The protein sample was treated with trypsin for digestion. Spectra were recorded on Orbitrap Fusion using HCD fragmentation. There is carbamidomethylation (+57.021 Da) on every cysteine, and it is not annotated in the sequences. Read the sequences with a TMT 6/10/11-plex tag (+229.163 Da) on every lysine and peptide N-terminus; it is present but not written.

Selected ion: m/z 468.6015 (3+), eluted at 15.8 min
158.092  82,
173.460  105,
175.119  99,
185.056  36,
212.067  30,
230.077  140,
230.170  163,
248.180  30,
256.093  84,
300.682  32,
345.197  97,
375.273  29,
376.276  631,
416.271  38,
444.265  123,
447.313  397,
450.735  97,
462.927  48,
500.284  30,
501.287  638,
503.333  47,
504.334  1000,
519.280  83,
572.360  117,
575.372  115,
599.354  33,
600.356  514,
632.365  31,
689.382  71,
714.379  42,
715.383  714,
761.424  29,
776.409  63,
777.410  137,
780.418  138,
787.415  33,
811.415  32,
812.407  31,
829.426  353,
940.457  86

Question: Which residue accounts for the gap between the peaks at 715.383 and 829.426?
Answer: The interval measures 114.043 and matches asparagine (N), residue mass 114.043.

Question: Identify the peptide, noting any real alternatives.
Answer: DVGVDNAGAK
Confidence: 0.99
Other candidates: nothing close

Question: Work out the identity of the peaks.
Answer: y1 (376.276), y2 (447.313), y3 (504.334), y4 (575.372), b1 (345.197), b2 (444.265), b3 (501.287), b4 (600.356), b5 (715.383), b6 (829.426), y6-NH3 (787.415), b6-H2O (811.415), b6-NH3 (812.407), b8-NH3 (940.457), a2 (416.271), a4 (572.360), parent-NH3³⁺ (462.927), int. DN (230.077), tag ion (230.170)

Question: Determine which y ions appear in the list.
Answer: y1, y2, y3 and y4.

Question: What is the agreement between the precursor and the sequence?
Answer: The m/z should be 468.6013 in theory, so the error is +0.3 ppm.

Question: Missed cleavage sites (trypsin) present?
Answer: No missed sites.